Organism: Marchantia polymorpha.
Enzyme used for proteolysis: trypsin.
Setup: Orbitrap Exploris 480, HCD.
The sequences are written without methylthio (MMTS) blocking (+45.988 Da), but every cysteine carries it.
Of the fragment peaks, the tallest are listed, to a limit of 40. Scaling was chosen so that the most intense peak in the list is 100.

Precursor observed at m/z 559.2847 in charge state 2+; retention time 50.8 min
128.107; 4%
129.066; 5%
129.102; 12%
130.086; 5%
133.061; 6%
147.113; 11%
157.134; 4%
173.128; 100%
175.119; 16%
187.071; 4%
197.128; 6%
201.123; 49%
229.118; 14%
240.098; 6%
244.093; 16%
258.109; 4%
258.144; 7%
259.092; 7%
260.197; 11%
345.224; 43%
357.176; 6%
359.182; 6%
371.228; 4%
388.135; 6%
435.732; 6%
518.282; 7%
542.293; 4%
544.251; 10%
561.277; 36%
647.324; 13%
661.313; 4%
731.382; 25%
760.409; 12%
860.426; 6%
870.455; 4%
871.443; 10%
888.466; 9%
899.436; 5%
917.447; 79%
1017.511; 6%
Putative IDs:
1. TVGEGLPSW(+15.99)R: 70%
Fragment ions:
128.107; 4% ?
129.066; 5% ?
129.102; 12% ?
130.086; 5% ?
133.061; 6% ?
147.113; 11% ?
157.134; 4% ?
173.128; 100% a2
175.119; 16% y1
187.071; 4% GE internal
197.128; 6% ?
201.123; 49% b2
229.118; 14% ?
240.098; 6% ?
244.093; 16% GEG internal
258.109; 4% ?
258.144; 7% b3
259.092; 7% ?
260.197; 11% ?
345.224; 43% ?
357.176; 6% GEGL internal
359.182; 6% y2-H2O
371.228; 4% ?
388.135; 6% ?
435.732; 6% ?
518.282; 7% ?
542.293; 4% ?
544.251; 10% y4-NH3
561.277; 36% y4
647.324; 13% ?
661.313; 4% ?
731.382; 25% y6
760.409; 12% ?
860.426; 6% y7
870.455; 4% ?
871.443; 10% ?
888.466; 9% ?
899.436; 5% y8-H2O
917.447; 79% y8
1017.511; 6% ?